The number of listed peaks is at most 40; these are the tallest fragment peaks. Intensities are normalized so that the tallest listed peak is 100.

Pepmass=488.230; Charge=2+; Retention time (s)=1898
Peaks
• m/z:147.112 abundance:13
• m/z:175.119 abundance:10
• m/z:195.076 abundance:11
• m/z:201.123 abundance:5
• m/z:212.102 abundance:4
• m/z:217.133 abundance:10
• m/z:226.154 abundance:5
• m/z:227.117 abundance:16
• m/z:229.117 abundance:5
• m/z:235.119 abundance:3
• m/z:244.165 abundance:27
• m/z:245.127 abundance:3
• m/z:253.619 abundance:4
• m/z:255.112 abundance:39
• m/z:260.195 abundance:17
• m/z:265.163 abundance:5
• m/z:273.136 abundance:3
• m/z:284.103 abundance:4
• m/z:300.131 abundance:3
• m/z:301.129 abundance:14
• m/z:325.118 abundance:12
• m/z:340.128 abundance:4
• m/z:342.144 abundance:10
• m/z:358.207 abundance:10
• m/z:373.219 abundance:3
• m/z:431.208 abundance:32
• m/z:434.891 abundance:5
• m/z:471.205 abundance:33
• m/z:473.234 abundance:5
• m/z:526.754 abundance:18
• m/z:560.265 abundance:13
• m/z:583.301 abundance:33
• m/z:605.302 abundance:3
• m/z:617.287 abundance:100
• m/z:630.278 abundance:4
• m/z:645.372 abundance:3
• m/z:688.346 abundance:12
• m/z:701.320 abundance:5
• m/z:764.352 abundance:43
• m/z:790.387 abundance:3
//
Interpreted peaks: 147.112: y1 +K, 244.165: y2 +P, 358.207: y3 +N, 473.234: y4 +D, 560.265: y5 +S, 617.287: y6 +G, 764.352: y7 +F, 431.208: y8^2 +P, 212.102: b2 +NP, 226.154: y2-H2O, 195.076: b2-NH3, 342.144: b3-NH3, 217.133: internal PF-CO, 245.127: internal PF
Best hit: NPFGSDNPK
Certainty: 99%
Lower-ranked matches: none
Calculated monoisotopic mass: 974.4458 Da

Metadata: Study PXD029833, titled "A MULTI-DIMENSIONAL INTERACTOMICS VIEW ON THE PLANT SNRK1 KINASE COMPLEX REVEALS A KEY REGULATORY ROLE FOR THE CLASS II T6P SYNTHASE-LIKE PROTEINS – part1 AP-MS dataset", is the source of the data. Taxon: Arabidopsis thaliana. Proteins were cut into peptides with trypsin.